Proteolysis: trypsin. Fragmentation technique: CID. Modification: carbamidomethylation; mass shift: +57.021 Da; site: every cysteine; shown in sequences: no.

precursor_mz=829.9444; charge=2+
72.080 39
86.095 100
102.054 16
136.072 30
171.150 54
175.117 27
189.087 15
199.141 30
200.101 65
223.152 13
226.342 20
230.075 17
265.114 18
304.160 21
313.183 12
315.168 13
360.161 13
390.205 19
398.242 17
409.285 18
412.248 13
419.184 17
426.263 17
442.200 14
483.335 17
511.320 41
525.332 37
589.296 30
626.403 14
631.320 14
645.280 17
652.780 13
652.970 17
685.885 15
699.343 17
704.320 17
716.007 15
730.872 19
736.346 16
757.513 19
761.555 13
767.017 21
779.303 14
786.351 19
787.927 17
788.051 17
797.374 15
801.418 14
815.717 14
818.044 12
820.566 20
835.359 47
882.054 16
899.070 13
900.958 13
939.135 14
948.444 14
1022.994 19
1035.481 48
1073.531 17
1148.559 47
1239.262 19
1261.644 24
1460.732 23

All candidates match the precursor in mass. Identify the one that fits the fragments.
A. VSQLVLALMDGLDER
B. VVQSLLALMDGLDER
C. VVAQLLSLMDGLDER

Best fit: C

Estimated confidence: 0.99
Peak identities: 72.080: immonium V, 86.095: immonium L/I, 102.054: immonium E, 171.150: a2, 175.117: y1, 199.141: b2, 200.101: internal AQ, 304.160: y2, 313.183: internal AQL, 398.242: b4, 419.184: y3, 511.320: b5, 589.296: y5, 631.320: y11++, 704.320: y6, 730.872: y13++, 835.359: y7, 948.444: y8, 1035.481: y9, 1148.559: y10, 1261.644: y11, 1460.732: y13